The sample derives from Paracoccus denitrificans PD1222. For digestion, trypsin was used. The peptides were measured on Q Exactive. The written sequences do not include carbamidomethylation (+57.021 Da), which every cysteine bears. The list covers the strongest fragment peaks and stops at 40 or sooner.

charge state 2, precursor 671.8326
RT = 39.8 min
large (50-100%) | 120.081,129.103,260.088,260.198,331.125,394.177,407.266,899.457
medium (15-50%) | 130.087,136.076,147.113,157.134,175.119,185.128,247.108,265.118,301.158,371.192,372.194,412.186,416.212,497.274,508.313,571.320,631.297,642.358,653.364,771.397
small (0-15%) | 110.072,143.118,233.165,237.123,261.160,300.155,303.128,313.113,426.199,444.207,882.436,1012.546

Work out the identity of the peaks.
175.12: y1; 571.32: y5; 642.36: y6; 771.40: y7; 899.46: y8; 1012.55: y9; 260.09: b3; 331.13: b4; 444.21: b5; 882.44: y8-NH3; 313.11: b4-H2O; 426.20: b5-H2O; 303.13: a4; 416.21: a5; 300.16: int(DAL); 371.19: int(LQE)

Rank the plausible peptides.
SGDALQEAPLGER
Match probability: 99%
Next best: none

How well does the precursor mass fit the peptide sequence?
Theory gives m/z 671.8335; the error is then -1.3 ppm.

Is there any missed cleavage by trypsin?
No missed sites.